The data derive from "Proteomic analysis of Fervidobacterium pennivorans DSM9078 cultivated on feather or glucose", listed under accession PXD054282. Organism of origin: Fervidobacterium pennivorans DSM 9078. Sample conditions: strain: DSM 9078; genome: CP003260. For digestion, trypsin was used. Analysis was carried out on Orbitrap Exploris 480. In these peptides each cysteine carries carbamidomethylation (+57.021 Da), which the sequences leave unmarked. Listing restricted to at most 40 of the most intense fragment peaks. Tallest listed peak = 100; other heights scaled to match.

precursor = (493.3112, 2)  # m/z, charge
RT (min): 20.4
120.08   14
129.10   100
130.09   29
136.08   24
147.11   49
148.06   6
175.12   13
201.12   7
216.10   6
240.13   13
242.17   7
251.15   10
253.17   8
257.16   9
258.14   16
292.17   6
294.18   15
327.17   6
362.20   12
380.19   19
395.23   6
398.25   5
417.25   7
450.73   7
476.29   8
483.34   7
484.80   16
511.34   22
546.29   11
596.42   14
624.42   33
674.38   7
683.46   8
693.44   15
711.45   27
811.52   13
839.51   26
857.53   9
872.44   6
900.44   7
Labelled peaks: 147.11 = y(1); 362.20 = y(3); 398.25 = b(3); 511.34 = b(4); 624.42 = b(5); 711.45 = b(6); 839.51 = b(7); 129.10 = y(1)-H2O; 130.09 = y(1)-NH3; 257.16 = y(2)-H2O; 258.14 = y(2)-NH3; 253.17 = b(2)-NH3; 693.44 = b(6)-H2O; 483.34 = a(4); 596.42 = a(5); 683.46 = a(6); 811.52 = a(7); 484.80 = prec-NH3^2; 201.12 = internal LS; 216.10 = internal SQ
Candidate sequences:
1) IRQILSQK, 99%
Modified residues: none
Formula: C43H80N14O12
Monoisotopic mass: 984.6080 Da
Intensity explained: 68%
Backbone bonds with an ion: 5 of 7
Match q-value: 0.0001
Residues whose order the peaks leave open: I1-Q3